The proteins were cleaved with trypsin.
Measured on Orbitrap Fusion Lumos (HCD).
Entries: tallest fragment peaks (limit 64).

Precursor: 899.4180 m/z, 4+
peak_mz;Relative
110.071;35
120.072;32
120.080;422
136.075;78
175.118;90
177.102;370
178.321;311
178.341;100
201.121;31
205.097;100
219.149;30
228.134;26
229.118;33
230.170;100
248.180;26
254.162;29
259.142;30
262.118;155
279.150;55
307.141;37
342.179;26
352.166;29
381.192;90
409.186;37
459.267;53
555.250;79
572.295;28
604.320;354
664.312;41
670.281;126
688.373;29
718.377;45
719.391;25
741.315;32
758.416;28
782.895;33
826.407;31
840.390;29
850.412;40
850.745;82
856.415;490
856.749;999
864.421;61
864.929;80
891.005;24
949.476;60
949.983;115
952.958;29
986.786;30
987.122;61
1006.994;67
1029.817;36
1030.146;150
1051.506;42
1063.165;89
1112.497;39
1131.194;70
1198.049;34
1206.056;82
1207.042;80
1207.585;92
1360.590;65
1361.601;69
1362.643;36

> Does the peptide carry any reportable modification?
Yes, list a TMT 6/10/11-plex tag on K23 and carbamidomethylation on C26.

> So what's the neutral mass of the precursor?
A neutral mass of 3593.643 Da follows from (m/z − 1.00728) × 4.

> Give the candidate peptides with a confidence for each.
GFGFVEFEDPRDADDAVYELDGK(tmt)ELC(cam)SER (99%)

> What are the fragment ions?
y1: 175.118
y5: 664.312
y8++: 604.320
y10++: 718.377
y11++: 782.895
y12++: 864.421
y14++: 949.476
y15++: 1006.994
y20+++: 856.415
y23+++: 986.786
y24+++: 1029.817
b2: 205.097
b3: 262.118
b4: 409.186
a2: 177.102
a4: 381.192
int FGF: 352.166
int PRDAD: 555.250
int PRDADD: 670.281
F immonium: 120.080
Y immonium: 136.075
tag ion: 230.170
y20+++ iso1: 856.749
y12++ iso1: 864.929
y14++ iso1: 949.983
y23+++ iso1: 987.122

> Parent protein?
Serine/arginine-rich splicing factor 5 (SRSF5, Q13243), residues 38 to 66.

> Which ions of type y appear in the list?
y1, y5, y8, y10, y11, y12, y14, y15, y20, y23 and y24.

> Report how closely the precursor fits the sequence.
theoretical_mz=899.4188; error=-0.8 ppm.